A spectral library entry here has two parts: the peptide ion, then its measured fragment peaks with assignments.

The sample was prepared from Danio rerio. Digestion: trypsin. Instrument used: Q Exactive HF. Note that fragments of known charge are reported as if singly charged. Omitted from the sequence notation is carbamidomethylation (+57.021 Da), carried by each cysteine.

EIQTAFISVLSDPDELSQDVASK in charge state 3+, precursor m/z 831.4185
171.114 [8%]
173.130 [10%]
175.120 [21%]
183.150 [6%]
185.093 [10%]
185.165 [15%]
186.088 [6%]
187.108 [9%]
187.144 [5%]
197.128 [11%]
199.181 [12%]
200.139 [11%]
201.124 [22%]
211.146 [8%]
212.105 [5%]
213.087 [7%]
213.160 [5%]
214.122 [5%]
215.140 [16%] [a2]
227.103 [9%]
227.176 [12%]
228.135 [13%]
229.120 [5%]
232.140 [5%]
233.165 [5%]
234.147 [5%] [y2]
235.107 [5%]
240.136 [6%]
242.151 [15%]
244.167 [7%]
258.109 [18%]
261.160 [6%]
270.183 [21%]
298.139 [5%]
305.184 [9%] [y3]
316.110 [6%]
343.199 [9%] [a3]
371.193 [12%] [b3]
383.193 [8%]
383.266 [7%]
399.226 [7%]
427.725 [5%]
436.222 [10%]
454.230 [8%] [b4-H2O]
459.270 [5%]
485.243 [6%]
507.256 [11%]
519.284 [5%] [y5]
525.270 [5%] [b5-H2O]
543.281 [6%] [b5]
581.270 [10%]
645.339 [6%]
646.348 [12%]
672.339 [11%] [b6-H2O]
690.354 [15%] [b6]
691.343 [6%]
695.383 [5%]
709.335 [15%]
711.352 [7%]
716.401 [22%]
734.375 [25%] [y7]
735.363 [13%]
741.414 [5%]
756.914 [7%]
758.431 [10%]
803.448 [13%]
808.416 [8%]
813.414 [6%]
836.412 [5%] [y16-H2O++]
847.438 [14%] [y8]
854.401 [8%]
865.438 [5%]
871.522 [7%]
872.473 [15%]
890.457 [5%] [b8]
912.455 [8%]
930.496 [34%]
955.482 [6%]
956.461 [6%]
958.497 [5%] [y9-H2O]
962.494 [4%]
970.580 [5%]
971.580 [15%]
976.489 [13%] [y9]
1010.497 [6%]
1043.593 [8%]
1044.574 [6%]
1075.568 [5%]
1084.508 [9%]
1085.525 [6%]
1091.515 [11%] [y10]
1114.473 [8%]
1158.529 [6%]
1188.579 [100%] [y11]
1190.649 [62%]
1303.587 [7%] [y12]
1356.654 [7%]
1390.626 [15%] [y13]
1391.651 [7%]
1971.822 [6%]
Certainty: 99%

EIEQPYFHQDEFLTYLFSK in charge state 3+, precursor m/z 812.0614
169.133 [7%]
171.113 [6%]
173.128 [12%]
175.119 [12%]
185.092 [5%]
187.107 [6%]
197.129 [43%]
198.123 [5%]
199.180 [6%]
201.123 [19%]
207.113 [8%]
211.145 [6%]
212.103 [6%]
213.161 [10%]
215.139 [52%] [a2]
225.125 [10%] [b2-H2O]
226.119 [27%]
227.101 [6%]
227.175 [7%]
232.140 [11%]
233.166 [9%]
234.145 [13%] [y2]
235.109 [16%]
240.098 [16%]
241.064 [11%]
242.149 [11%]
243.133 [17%] [b2]
244.092 [10%]
261.125 [11%]
276.134 [8%]
294.147 [6%]
302.141 [6%]
345.225 [6%]
348.193 [10%] [LFS internal]
354.165 [11%] [b3-H2O]
370.106 [23%]
371.186 [13%]
373.187 [6%]
381.213 [19%] [y3]
441.143 [25%]
449.212 [10%]
452.248 [6%]
494.298 [7%] [y4]
548.285 [20%]
554.228 [9%]
620.834 [7%]
630.785 [5%]
631.314 [11%]
657.363 [8%] [y5]
703.366 [7%]
729.429 [23%]
730.407 [16%]
732.376 [5%]
758.409 [18%] [y6]
764.375 [11%] [y12++]
779.368 [5%]
828.503 [7%]
833.412 [7%]
838.422 [7%]
871.483 [11%] [y7]
877.432 [13%]
885.519 [31%]
888.478 [8%]
889.456 [8%]
934.487 [12%]
938.432 [5%]
947.434 [10%]
955.437 [11%]
959.470 [11%] [y15-NH3++]
962.551 [6%]
991.480 [24%]
1003.459 [6%]
1005.525 [12%]
1014.477 [6%]
1018.551 [8%] [y8]
1019.533 [14%]
1023.504 [28%]
1032.566 [39%]
1076.566 [21%]
1088.021 [5%] [y17-NH3++]
1121.528 [7%]
1134.545 [5%]
1147.590 [13%] [y9]
1149.563 [23%]
1160.586 [8%]
1164.535 [6%]
1177.557 [10%]
1193.588 [24%]
1195.642 [5%]
1204.627 [27%]
1257.688 [43%]
1262.621 [6%] [y10]
1275.670 [6%]
1277.671 [7%]
1323.740 [9%]
1390.693 [9%] [y11]
1398.686 [7%]
1527.746 [9%] [y12]
1934.935 [100%] [y15]
2342.198 [5%]
Certainty: 99%

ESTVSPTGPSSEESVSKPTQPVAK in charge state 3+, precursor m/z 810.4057
169.993 [2%]
171.077 [3%]
173.131 [2%]
175.120 [4%]
178.522 [2%]
185.091 [2%]
185.165 [7%]
187.109 [5%]
189.088 [3%] [a2]
193.097 [4%]
199.072 [2%] [b2-H2O]
201.124 [3%] [y2-NH3]
213.161 [4%]
216.099 [2%]
217.083 [5%] [b2]
218.150 [4%] [y2]
221.091 [4%]
229.118 [2%]
234.124 [5%]
243.134 [2%]
262.120 [4%]
264.098 [5%]
270.146 [3%] [STV-H2O internal]
274.190 [7%]
282.111 [2%]
288.157 [4%] [STV internal]
296.197 [2%]
300.119 [28%] [b3-H2O]
318.131 [7%] [b3]
327.169 [3%] [PTQ internal]
328.187 [5%]
349.152 [2%]
353.186 [3%]
371.194 [5%]
381.177 [5%]
387.152 [2%]
391.163 [4%]
399.190 [12%] [b4-H2O]
414.271 [18%] [y4]
422.205 [2%]
468.207 [5%]
482.266 [11%]
486.222 [9%] [b5-H2O]
490.266 [8%]
504.233 [3%] [b5]
548.269 [4%]
588.313 [26%]
589.315 [63%]
595.308 [3%]
610.317 [2%]
643.000 [4%]
643.799 [3%]
688.380 [3%]
689.392 [3%]
697.352 [3%]
740.437 [25%] [y7]
749.388 [8%]
749.879 [6%]
750.373 [7%]
759.421 [12%]
760.421 [15%]
781.034 [3%]
785.337 [3%]
819.426 [9%]
880.412 [3%]
887.418 [2%]
898.418 [3%]
906.462 [13%] [y18-NH3++]
922.486 [10%]
923.488 [27%]
954.489 [5%] [y19-H2O++]
955.557 [9%] [y9]
957.463 [5%]
964.492 [23%]
974.494 [4%]
976.467 [5%]
993.516 [6%]
994.526 [22%]
1008.524 [6%]
1017.488 [23%]
1034.520 [4%]
1050.488 [2%]
1057.042 [6%]
1058.474 [4%]
1081.553 [46%]
1100.530 [10%]
1131.528 [2%]
1141.663 [3%] [y11]
1209.631 [8%]
1297.667 [3%]
1303.613 [5%]
1303.626 [12%]
1399.744 [4%] [y13]
1515.770 [91%]
1670.876 [17%] [y16]
1727.879 [26%] [y17]
1828.924 [14%] [y18]
1925.988 [100%] [y19]
2013.015 [89%] [y20]
Certainty: 99%

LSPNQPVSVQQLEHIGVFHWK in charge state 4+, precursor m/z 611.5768
169.097 [9%]
169.134 [22%]
171.113 [7%]
173.129 [27%] [a2]
175.119 [10%]
185.165 [23%]
187.108 [9%]
187.144 [24%]
197.128 [12%]
199.181 [9%]
201.124 [36%] [b2]
207.113 [9%]
212.103 [20%]
213.160 [13%]
215.139 [14%]
217.288 [14%]
229.123 [10%]
233.165 [14%]
242.151 [10%]
243.134 [7%]
248.161 [19%]
249.161 [8%]
254.648 [10%]
261.160 [13%]
268.166 [7%]
289.192 [9%]
312.161 [10%]
317.186 [9%]
323.135 [10%]
333.192 [19%] [y2]
340.162 [59%] [PNQ internal]
355.069 [15%]
372.188 [7%]
381.181 [9%]
427.193 [7%] [SPNQ internal]
437.215 [8%] [PNQP internal]
470.253 [16%] [y3]
474.304 [14%]
494.267 [8%]
508.287 [8%]
522.272 [8%] [b5-H2O]
526.315 [11%]
536.287 [10%]
540.282 [43%] [b5]
585.373 [11%]
605.302 [9%]
607.261 [11%]
617.317 [13%] [y4]
623.318 [15%] [PNQPVS internal]
637.342 [11%] [b6]
642.339 [13%]
658.387 [49%]
672.300 [9%]
674.424 [19%]
697.365 [7%] [y11++]
697.872 [8%] [y11++ isotope]
706.329 [21%]
709.356 [28%]
722.358 [18%]
771.367 [24%]
773.410 [51%] [y6]
787.502 [11%]
789.421 [14%]
792.411 [8%]
802.403 [7%]
820.400 [8%]
837.413 [20%]
846.447 [8%]
848.409 [8%]
850.417 [8%]
853.398 [17%]
855.461 [19%] [b16-H2O++]
876.464 [18%]
884.455 [33%]
886.495 [20%] [y7]
887.482 [8%]
919.446 [17%]
934.428 [24%]
935.445 [10%]
947.502 [11%]
950.495 [9%]
953.491 [19%]
955.487 [16%]
963.501 [13%]
992.528 [10%]
1023.557 [25%] [y8]
1024.526 [12%]
1047.514 [18%]
1152.585 [11%] [y9]
1265.670 [12%] [y10]
1362.749 [14%]
1376.719 [31%] [y11-NH3]
1504.774 [67%] [y12-NH3]
1516.734 [13%]
1521.795 [18%] [y12]
1620.855 [21%] [y13]
1707.896 [100%] [y14]
1744.946 [16%]
1806.972 [9%] [y15]
1904.012 [45%] [y16]
Certainty: 99%